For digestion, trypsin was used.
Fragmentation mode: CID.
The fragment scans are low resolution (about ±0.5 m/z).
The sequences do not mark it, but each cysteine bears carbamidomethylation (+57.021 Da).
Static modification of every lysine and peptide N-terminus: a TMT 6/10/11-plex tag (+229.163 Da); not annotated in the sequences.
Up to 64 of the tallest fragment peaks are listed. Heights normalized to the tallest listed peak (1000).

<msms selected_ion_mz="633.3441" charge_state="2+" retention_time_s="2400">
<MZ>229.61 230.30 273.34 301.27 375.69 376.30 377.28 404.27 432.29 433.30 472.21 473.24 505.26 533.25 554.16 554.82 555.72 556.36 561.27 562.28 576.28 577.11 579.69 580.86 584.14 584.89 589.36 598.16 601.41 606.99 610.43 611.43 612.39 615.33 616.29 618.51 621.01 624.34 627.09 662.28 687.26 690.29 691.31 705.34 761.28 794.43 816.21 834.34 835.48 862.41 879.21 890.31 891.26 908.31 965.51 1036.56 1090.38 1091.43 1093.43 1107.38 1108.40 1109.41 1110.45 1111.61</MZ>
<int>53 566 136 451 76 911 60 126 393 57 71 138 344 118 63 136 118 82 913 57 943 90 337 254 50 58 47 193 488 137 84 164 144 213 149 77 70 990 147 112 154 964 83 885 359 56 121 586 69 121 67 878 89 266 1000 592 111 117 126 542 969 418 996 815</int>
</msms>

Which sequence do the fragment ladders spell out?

Neutral precursor mass: 1264.674 Da, from m/z 633.3441 at charge 2+.

y ladder, read from the C-terminal end, beginning with water plus a proton (19.018):
y1 376.30: +357.28 = K(+229.16)
y2 505.26: +128.96 = E
y3 576.28: +71.02 = A
y4 705.34: +129.06 = E
y5 834.34: +129.00 = E
y6 965.51: +131.17 = M
Delta mass, final y ion to intact peptide (MH+): 300.17 = A with the terminal +229.16

We read the b series from the N-terminus, starting from a proton (1.007):
b1 301.27: +300.26 = A with the terminal +229.16
b2 432.29: +131.02 = M
b3 561.27: +128.98 = E
b4 690.29: +129.02 = E
b5 761.28: +70.99 = A
b6 890.31: +129.03 = E
Last b ion to whole peptide (MH+, less water): 357.36 = K(+229.16)

The matched peptide is AMEEAEK, calculated mass 1264.674 Da.

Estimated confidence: very strong, 99%
Fragment assignments: a1 = 273.34; b1 = 301.27; y1 = 376.30; y1 M+1 = 377.28; a2 = 404.27; b2 = 432.29; b2 M+1 = 433.30; y2 = 505.26; a3 = 533.25; b3 = 561.27; b3 M+1 = 562.28; y3 = 576.28; y3 M+1 = 577.11; prec-H2O++ = 624.34; a4 = 662.28; y4-H2O = 687.26; b4 = 690.29; b4 M+1 = 691.31; y4 = 705.34; b5 = 761.28; y5 = 834.34; y5 M+1 = 835.48; a6 = 862.41; b6 = 890.31; b6 M+1 = 891.26; y6 = 965.51